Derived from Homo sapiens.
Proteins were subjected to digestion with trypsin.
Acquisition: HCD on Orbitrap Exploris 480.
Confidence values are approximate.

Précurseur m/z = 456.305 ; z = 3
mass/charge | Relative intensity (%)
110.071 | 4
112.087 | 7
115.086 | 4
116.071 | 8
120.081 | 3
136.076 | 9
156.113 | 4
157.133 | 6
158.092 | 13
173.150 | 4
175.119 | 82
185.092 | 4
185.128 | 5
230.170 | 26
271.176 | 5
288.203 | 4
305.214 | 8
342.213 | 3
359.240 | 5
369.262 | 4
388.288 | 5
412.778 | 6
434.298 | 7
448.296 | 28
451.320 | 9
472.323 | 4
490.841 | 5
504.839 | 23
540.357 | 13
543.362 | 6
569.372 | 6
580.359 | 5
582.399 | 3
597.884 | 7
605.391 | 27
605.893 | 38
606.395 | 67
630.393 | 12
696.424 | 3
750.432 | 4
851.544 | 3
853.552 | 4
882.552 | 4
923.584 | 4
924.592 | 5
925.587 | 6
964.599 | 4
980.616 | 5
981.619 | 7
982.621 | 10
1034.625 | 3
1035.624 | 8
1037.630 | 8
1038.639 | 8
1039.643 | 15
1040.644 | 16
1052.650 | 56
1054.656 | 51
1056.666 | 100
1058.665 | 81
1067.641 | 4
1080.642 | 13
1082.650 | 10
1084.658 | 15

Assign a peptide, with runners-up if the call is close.
(+304.21)-K(+304.21)SALALR (prob. 99%)

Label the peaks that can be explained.
175.119 (y1); 448.296 (b3²⁺); 504.839 (b4²⁺); 158.092 (y1-NH3); 540.357 (b5²⁺); 630.393 (y6); 305.214 (tag ion); 112.087 (imm R-NH3); 543.362 (y5); 412.778 (b2²⁺); 271.176 (y2-NH3); 359.240 (y3); 369.262 (b1²⁺); 472.323 (y4); 288.203 (y2); 342.213 (y3-NH3)